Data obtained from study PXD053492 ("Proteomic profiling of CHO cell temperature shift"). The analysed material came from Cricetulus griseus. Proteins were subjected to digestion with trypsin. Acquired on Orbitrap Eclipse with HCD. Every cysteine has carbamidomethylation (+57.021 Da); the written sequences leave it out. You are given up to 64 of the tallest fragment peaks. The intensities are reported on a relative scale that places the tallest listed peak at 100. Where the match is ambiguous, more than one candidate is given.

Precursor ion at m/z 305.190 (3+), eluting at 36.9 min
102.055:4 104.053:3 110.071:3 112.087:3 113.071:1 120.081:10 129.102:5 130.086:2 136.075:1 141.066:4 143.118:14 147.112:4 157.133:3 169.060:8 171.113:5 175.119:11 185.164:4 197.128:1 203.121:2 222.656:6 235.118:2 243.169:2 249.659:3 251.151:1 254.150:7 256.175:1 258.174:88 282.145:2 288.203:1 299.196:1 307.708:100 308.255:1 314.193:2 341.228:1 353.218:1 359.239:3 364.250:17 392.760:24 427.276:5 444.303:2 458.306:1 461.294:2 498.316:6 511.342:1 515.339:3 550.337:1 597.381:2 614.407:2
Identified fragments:
m/z 307.708: y5++
m/z 258.174: y4++
m/z 392.760: y7++
m/z 364.250: y6++
m/z 143.118: int. GI-CO
m/z 175.119: y1+
m/z 169.060: b2-H2O+
m/z 222.656: y3++
m/z 498.316: y4-NH3+
m/z 427.276: y3-NH3+
m/z 171.113: int. GI
m/z 102.055: a1+
m/z 515.339: y4+
m/z 112.087: immonium R-NH3
m/z 249.659: y4-NH3++
m/z 314.193: y2-NH3+
m/z 243.169: y6+++
m/z 597.381: y5-NH3+
m/z 282.145: b3-H2O+
m/z 444.303: y3+
m/z 614.407: y5+
m/z 299.196: y5-NH3++
m/z 341.228: int. ALR
Peptide call: EGIVALRR
Estimated confidence: 0.99
Modifications: none | Chemical formula: C39H72N14O11 | Calculated mass: 912.5505 Da | Matched intensity: 82% | Backbone bonds with an ion: 6 of 7 | Measured neutral mass: 912.548 Da